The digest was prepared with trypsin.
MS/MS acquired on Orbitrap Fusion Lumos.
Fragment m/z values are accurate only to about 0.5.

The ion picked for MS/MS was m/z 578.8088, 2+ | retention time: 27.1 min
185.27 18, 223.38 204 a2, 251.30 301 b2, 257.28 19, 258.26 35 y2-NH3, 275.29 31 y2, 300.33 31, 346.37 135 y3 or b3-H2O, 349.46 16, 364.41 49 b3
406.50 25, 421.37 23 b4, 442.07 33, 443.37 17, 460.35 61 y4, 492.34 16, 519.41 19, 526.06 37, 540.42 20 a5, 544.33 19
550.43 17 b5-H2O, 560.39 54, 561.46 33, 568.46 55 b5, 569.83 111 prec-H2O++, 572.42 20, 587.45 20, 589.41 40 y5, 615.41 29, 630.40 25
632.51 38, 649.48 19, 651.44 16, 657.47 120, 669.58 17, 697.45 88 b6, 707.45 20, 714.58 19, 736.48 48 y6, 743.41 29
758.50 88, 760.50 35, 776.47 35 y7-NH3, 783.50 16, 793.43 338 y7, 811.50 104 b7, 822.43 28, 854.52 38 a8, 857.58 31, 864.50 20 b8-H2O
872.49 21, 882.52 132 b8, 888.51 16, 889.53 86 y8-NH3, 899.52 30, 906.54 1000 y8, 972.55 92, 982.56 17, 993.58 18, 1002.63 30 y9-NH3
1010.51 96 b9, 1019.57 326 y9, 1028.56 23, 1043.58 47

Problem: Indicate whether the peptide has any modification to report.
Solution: No modifications to list.

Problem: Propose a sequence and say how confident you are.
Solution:
- HLLGFENAQK (99%)

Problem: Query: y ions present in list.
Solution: y2, y4, y5, y6, y7, y8 and y9.

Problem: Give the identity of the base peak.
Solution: The peak at m/z 906.54 is assigned to y8, which represents the last 8 residues (LGFENAQK), charge 1+.

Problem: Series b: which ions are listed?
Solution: b2, b3, b4, b5, b6, b7, b8 and b9.

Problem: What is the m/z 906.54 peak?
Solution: m/z 906.54 is labelled y8, which refers to the last 8 residues (LGFENAQK), charge 1+.